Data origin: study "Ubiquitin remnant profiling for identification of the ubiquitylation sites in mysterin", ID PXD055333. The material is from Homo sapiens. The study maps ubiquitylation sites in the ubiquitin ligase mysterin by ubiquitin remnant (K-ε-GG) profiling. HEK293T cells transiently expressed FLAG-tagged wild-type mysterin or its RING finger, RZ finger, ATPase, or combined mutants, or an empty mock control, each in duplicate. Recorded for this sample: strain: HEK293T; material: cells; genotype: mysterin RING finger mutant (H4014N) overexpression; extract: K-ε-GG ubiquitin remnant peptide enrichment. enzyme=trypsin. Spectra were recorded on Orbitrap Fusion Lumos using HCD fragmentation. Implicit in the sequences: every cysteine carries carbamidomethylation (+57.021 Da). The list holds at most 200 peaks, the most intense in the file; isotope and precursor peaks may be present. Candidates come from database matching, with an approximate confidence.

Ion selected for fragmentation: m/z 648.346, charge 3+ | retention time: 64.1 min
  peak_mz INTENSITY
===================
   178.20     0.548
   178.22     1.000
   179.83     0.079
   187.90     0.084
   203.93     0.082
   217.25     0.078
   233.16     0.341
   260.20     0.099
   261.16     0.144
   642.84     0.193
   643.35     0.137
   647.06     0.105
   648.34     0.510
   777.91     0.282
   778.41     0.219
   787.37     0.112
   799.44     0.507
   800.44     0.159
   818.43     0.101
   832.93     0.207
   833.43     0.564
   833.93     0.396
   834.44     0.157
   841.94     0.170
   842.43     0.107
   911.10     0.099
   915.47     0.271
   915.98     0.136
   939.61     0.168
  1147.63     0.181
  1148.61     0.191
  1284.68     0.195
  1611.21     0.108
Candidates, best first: {"IFQGNVHNFEK[GG]NLLR": 0.90}
Formula: C87H135N27O24
Theoretical neutral mass: 1942.0173 Da
Intensity explained: 51%
Bond coverage: 5 of 14
Measured neutral mass: 1942.016 Da
Order not fixed by the main ion series: G4-V6, N8-R15
Assigned peaks: 833.43 y13-NH3^2+, 648.34 parent^3+, 833.93 y13-NH3^2+ iso1, 233.16 a2, 777.91 y12^2+, 915.47 y14^2+, 778.41 y12^2+ iso1, 832.93 y13-H2O^2+, 1284.68 y9, 642.84 y9^2+, 1147.63 y8, 841.94 y13^2+, 834.44 y13-NH3^2+ iso2, 261.16 b2, 643.35 y9^2+ iso1